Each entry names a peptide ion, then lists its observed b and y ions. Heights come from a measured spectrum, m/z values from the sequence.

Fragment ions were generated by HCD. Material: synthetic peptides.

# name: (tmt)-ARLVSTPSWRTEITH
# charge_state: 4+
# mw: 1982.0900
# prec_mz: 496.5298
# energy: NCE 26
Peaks
156.077, 67 = y1;
538.637, 17 = b12³⁺;
576.332, 17 = b13³⁺;
610.014, 100 = b14³⁺
END

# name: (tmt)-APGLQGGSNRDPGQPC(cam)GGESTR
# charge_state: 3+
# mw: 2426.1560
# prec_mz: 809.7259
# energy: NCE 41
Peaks
175.119, 29 = y1;
276.167, 6 = y2;
301.207, 62 = b1;
363.199, 21 = y3;
398.260, 2 = b2;
432.187, 4 = y8²⁺;
455.282, 15 = b3;
492.241, 3 = y4;
549.263, 4 = y5;
568.366, 17 = b4;
573.254, 1 = y11²⁺;
584.325, 4 = b10²⁺;
641.839, 31 = b11²⁺;
696.424, 11 = b5;
708.818, 1 = y13²⁺;
718.876, 4 = b13²⁺;
753.446, 3 = b6;
765.839, 1 = y14²⁺;
766.315, 10 = y7;
782.905, 14 = b14²⁺;
863.368, 50 = y8;
866.377, 5 = y17²⁺;
897.499, 3 = b8;
930.406, 4 = y18²⁺;
968.468, 2 = b18²⁺;
986.948, 2 = y19²⁺;
991.426, 4 = y9;
1011.542, 3 = b9;
1015.459, 4 = y20²⁺;
1032.990, 2 = b19²⁺;
1048.448, 7 = y10;
1063.985, 25 = y21²⁺;
1127.029, 4 = b21²⁺;
1145.500, 100 = y11;
1260.527, 4 = y12;
1282.670, 2 = b11
END

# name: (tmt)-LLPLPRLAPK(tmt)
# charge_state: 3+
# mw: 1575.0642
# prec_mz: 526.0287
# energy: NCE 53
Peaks
237.168, 4 = y2²⁺;
343.254, 95 = b1;
376.276, 31 = y1;
455.805, 3 = y6²⁺;
456.338, 100 = b2;
460.318, 4 = b6²⁺;
473.328, 69 = y2;
512.347, 1 = y7²⁺;
544.366, 12 = y3;
552.379, 1 = b8²⁺;
553.391, 7 = b3;
560.874, 2 = y8²⁺;
657.450, 5 = y4;
666.475, 15 = b4;
910.604, 1 = y6;
919.629, 1 = b6;
1120.740, 1 = y8
END

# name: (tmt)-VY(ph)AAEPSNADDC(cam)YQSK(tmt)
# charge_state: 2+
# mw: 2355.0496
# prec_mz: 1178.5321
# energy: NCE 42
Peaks
329.239, 100 = b1;
376.276, 52 = y1;
463.308, 69 = y2;
572.268, 73 = b2;
591.366, 34 = y3;
643.305, 76 = b3;
714.343, 70 = b4;
754.430, 18 = y4;
843.385, 69 = b5;
914.460, 31 = y5;
1029.487, 19 = y6;
1141.513, 3 = b8;
1144.514, 7 = y7;
1215.551, 7 = y8;
1327.577, 3 = b10;
1329.594, 3 = y9;
1416.626, 3 = y10;
1513.679, 13 = y11
END

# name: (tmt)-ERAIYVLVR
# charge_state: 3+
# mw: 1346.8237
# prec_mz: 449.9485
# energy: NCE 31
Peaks
175.119, 69 = y1;
258.161, 32 = b2²⁺;
274.187, 10 = y2;
293.679, 9 = b3²⁺;
325.205, 4 = y5²⁺;
350.221, 6 = b4²⁺;
359.213, 6 = b1;
387.271, 34 = y3;
431.753, 22 = b5²⁺;
481.287, 66 = b6²⁺;
486.340, 42 = y4;
495.316, 13 = y8²⁺;
537.829, 100 = b7²⁺;
586.351, 1 = b3;
587.363, 35 = b8²⁺;
649.403, 52 = y5;
699.435, 2 = b4;
762.487, 13 = y6;
833.524, 17 = y7;
862.498, 7 = b5;
961.567, 13 = b6;
1074.651, 13 = b7
END